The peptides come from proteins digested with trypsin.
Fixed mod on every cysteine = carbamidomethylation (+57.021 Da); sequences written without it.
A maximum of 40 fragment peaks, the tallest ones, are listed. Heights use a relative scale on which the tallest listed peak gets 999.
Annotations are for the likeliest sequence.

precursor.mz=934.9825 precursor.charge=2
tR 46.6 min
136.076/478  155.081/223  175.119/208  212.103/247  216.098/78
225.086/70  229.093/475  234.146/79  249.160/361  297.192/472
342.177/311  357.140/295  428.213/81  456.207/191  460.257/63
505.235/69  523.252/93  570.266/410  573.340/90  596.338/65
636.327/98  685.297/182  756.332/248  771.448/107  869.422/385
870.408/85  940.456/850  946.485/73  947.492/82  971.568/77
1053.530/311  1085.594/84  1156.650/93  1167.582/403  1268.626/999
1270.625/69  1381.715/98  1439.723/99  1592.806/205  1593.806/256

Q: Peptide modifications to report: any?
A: No, there is none to report.

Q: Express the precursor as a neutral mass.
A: 1867.950 Da. Working: subtract the proton mass 1.00728 from the m/z, then multiply by 2.

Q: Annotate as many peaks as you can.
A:
  175.119 y1 +R
  570.266 y4 +YTM
  685.297 y5 +D
  756.332 y6 +A
  869.422 y7 +L
  940.456 y8 +A
  1053.530 y9 +I
  1167.582 y10 +N
  1268.626 y11 +T
  1381.715 y12 +I
  1592.806 y15 +GPG
  249.160 a2
  155.081 GP internal
  212.103 GPG internal
  216.098 TN internal
  596.338 PGITNI internal
  136.076 imm. Y
  1593.806 y15 M+1

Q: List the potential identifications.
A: YIGPGITNIALADYTMR
Reliability: high